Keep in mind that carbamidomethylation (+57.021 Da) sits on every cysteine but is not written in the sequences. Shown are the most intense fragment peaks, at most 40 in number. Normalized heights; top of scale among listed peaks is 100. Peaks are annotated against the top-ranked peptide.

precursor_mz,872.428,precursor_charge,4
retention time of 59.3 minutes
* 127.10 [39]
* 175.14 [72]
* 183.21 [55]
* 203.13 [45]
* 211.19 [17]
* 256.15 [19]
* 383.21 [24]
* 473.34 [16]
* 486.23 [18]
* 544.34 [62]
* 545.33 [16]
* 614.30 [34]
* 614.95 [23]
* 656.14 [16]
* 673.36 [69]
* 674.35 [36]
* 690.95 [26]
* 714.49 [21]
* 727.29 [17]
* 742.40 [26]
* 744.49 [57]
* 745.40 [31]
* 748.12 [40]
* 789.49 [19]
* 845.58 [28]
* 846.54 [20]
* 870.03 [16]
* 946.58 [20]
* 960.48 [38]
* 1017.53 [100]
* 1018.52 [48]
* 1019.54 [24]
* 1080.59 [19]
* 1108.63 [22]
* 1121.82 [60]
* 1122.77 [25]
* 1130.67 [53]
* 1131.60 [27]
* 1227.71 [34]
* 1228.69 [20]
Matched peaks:
175.14  y1 +R
473.34  y4 +NAL
544.34  y5 +A
673.36  y6 +E
744.49  y7 +A
960.48  y9 +DT
1017.53  y10 +G
1227.71  y12 +PI
614.30  y12²⁺
203.13  b2 +AM
789.49  b8
748.12  b14²⁺
486.23  b5-H2O
845.58  y8 or b16-H2O²⁺
1130.67  y11 or b22²⁺
545.33  y5 isotope
745.40  y7 isotope
1018.52  y10 isotope
1228.69  y12 isotope
Likeliest peptide: AMETAGLDPKDIDHVNAHATATPIGDTAEANALR
Confidence: 90%
Chemical formula: C146H236N44O53S
Calculated mass: 3485.6845 Da
Bonds covered: 11 of 33
Organism: Mycolicibacterium smegmatis
Residues whose order the peaks leave open: A1-M2, E3-D8, P9-H14, V15-T22, P23-I24, D26-T27, N31-L33

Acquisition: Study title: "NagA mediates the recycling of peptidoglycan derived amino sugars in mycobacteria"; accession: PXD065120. The sample was taken from Mycolicibacterium smegmatis. Recorded for this sample: material: whole cells; medium: Middlebrook 7H9; time: mid-exponential phase (OD600 0.8); genotype: wild type. Digestion was done with trypsin. For these measurements the instrument was Orbitrap Fusion. Expect fragment mass errors of up to 0.5 m/z.